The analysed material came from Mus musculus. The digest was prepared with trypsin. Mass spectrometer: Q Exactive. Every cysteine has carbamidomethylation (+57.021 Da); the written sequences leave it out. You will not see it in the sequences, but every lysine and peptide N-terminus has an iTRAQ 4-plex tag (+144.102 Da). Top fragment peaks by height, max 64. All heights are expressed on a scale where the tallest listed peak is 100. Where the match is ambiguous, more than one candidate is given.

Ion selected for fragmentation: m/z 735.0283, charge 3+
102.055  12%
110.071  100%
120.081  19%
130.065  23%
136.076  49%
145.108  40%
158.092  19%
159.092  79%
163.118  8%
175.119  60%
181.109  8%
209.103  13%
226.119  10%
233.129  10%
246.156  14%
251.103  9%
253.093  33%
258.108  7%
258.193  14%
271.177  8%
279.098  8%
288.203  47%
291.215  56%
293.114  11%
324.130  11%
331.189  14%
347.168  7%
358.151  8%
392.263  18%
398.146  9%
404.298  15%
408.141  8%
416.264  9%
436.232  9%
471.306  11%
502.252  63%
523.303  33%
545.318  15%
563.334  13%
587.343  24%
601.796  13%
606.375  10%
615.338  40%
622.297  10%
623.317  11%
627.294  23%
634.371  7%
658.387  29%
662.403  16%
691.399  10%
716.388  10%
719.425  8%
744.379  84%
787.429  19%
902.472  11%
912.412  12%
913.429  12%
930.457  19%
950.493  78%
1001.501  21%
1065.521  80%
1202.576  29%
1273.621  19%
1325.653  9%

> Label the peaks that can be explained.
  175.12 y1 +R
  288.20 y2 +L
  658.39 y5 +LQE
  787.43 y6 +E
  950.49 y7 +Y
  1065.52 y8 +D
  1202.58 y9 +H
  601.80 y9(2+)
  1273.62 y10 +A
  331.19 b1 +W
  502.25 b3 +GN
  615.34 b4 +I
  744.38 b5 +E
  930.46 b6 +W
  1001.50 b7 +A
  627.29 b9(2+) +HD
  158.09 y1-NH3
  271.18 y2-NH3
  913.43 b6-NH3
  587.34 a4
  716.39 a5
  181.11 internal AH-CO
  209.10 internal AH
  251.10 internal DY-CO
  253.09 internal HD
  258.11 internal QE
  279.10 internal DY
  293.11 internal YE
  324.13 internal AHD
  408.14 internal DYE
  102.06 immonium E
  110.07 immonium H
  136.08 immonium Y
  159.09 immonium W
  145.11 cleaved tag

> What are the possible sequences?
WGNIEWAHDYELQELR
Estimated confidence: secure, 99%

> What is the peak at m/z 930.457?
Peak m/z 930.457 -> b6: the first 6 residues (WGNIEW), charge 1+.

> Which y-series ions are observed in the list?
y1, y2, y5, y6, y7, y8, y9 and y10.

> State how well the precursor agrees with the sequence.
Calculated m/z 735.0278 implies an error of +0.7 ppm.